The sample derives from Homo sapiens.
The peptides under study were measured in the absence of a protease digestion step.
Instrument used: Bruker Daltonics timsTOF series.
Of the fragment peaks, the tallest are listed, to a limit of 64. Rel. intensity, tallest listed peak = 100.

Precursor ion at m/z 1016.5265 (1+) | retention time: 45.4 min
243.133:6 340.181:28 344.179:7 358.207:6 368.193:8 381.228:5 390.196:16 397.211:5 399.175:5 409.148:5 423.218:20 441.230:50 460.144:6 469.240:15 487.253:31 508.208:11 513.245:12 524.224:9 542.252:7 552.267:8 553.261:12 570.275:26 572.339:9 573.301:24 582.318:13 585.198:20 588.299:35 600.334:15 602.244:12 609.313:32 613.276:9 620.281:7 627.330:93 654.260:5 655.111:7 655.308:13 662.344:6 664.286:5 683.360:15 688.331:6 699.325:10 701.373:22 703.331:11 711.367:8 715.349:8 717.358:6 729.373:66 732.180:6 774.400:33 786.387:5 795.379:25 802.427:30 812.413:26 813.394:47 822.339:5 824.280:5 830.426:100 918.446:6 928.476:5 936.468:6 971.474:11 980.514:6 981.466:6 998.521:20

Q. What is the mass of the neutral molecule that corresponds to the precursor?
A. Multiplying (m/z − 1.00728) by 1 gives a neutral mass of 1015.519 Da.

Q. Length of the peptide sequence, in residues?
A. The peptide has 9 residues.

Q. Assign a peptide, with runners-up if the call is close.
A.
#1 EIFPLETPA, 99%

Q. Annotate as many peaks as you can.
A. 243.133 = b2, 340.181 = int PLE, 344.179 = int LET, 358.207 = int IFP, 390.196 = b3, 441.230 = int PLET, 469.240 = b4-H2O, 487.253 = b4, 572.339 = a5, 582.318 = b5-H2O, 600.334 = b5, 609.313 = y6-H2O, 627.330 = y6, 701.373 = a6, 711.367 = b6-H2O, 729.373 = b6, 774.400 = y7, 802.427 = a7, 812.413 = b7-H2O, 830.426 = b7, 998.521 = p-H2O

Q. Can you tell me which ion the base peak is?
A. The annotation at m/z 830.426 is b7, which stands for the first 7 residues (EIFPLET), charge 1+.

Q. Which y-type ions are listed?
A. y6 and y7.

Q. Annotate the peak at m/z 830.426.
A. mz=830.426; ion=b7; description=the first 7 residues (EIFPLET), charge 1+